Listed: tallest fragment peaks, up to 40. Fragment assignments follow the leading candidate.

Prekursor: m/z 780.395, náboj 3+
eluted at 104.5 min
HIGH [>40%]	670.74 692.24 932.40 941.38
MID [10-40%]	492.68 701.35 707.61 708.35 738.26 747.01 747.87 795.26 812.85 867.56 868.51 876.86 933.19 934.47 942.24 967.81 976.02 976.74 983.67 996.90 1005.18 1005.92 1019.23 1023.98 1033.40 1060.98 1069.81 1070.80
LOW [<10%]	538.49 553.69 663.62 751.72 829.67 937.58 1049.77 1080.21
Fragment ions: 983.67 [y8] | 663.62 [y11^2] | 692.24 [y12^2] | 812.85 [y14^2] | 876.86 [y15^2] | 941.38 [y16^2] | 1005.18 [y17^2] | 670.74 [y17^3] | 1069.81 [y18^2] | 751.72 [y19^3] | 976.02 [b17^2]
Possible peptides:
  SNEKEQIQGLNDRFAGYIEK | leaning
  SNEKEQLQGLNDRFAGYIEK | doubtful
Mass alone cannot separate the I and L versions.
Precursor neutral mass: 2338.163 Da

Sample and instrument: Sample organism: Bos taurus. Recorded for this sample: material: brain cortex; health: healthy; treatment: aged (16-24 years). Digestion protease: trypsin. For these measurements the instrument was LTQ Orbitrap and fragmentation was done by CID. Expect fragment mass errors of up to 0.5 m/z.